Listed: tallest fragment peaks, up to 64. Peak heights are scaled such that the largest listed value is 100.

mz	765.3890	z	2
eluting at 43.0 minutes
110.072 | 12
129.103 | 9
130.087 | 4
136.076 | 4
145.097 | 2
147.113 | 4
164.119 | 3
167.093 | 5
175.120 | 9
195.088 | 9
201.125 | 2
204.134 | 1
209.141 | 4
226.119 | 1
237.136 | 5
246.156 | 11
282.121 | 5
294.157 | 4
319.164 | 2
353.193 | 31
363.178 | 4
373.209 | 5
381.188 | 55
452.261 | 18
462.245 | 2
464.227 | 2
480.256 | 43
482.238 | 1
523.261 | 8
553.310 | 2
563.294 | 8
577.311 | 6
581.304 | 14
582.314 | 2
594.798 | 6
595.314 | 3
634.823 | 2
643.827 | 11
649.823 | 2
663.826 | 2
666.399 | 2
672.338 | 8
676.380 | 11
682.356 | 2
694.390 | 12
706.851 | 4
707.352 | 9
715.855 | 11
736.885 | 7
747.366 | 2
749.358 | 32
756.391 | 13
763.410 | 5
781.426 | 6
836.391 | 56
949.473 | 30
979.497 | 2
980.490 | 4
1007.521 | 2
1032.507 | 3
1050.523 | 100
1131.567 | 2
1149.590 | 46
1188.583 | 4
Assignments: 175.120 [y1] | 523.261 [y5] | 749.358 [y7] | 836.391 [y8] | 949.473 [y9] | 1050.523 [y10] | 1149.590 [y11] | 643.827 [y12++] | 672.338 [y13++] | 715.855 [y14++] | 381.188 [b4] | 480.256 [b5] | 581.304 [b6] | 694.390 [b7] | 781.426 [b8] | 1007.521 [b10] | 1032.507 [y10-H2O] | 634.823 [y12-H2O++] | 663.826 [y13-NH3++] | 706.851 [y14-H2O++] | 226.119 [b3-H2O] | 363.178 [b4-H2O] | 462.245 [b5-H2O] | 563.294 [b6-H2O] | 676.380 [b7-H2O] | 763.410 [b8-H2O] | 353.193 [a4] | 452.261 [a5] | 553.310 [a6] | 756.391 [precursor-H2O++] | 167.093 [internal GH-CO] | 195.088 [internal GH] | 201.125 [internal VT] | 209.141 [internal HV-CO] | 237.136 [internal HV] | 282.121 [internal SGH] | 294.157 [internal GHV] | 110.072 [Imm-H]
What it could be: {"VSGHVTISPEGSGFR": "high, 99%"}
Molecular formula: C66H104N20O22 | Backbone bonds with an ion: 10 of 14 | Protein match: Ribosome hibernation promoting factor (raiA, A0A3G8M7T4)

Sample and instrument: The sample was obtained from Methylocystis hydrogenophila. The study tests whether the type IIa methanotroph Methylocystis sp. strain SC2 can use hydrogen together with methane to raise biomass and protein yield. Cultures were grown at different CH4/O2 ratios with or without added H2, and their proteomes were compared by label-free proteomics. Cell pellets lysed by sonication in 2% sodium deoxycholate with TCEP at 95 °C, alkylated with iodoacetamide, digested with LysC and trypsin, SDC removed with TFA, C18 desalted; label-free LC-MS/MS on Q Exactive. Experimental condition: strain: SC2; material: cells. Enzymatic digestion was performed using trypsin. Instrument = Q Exactive.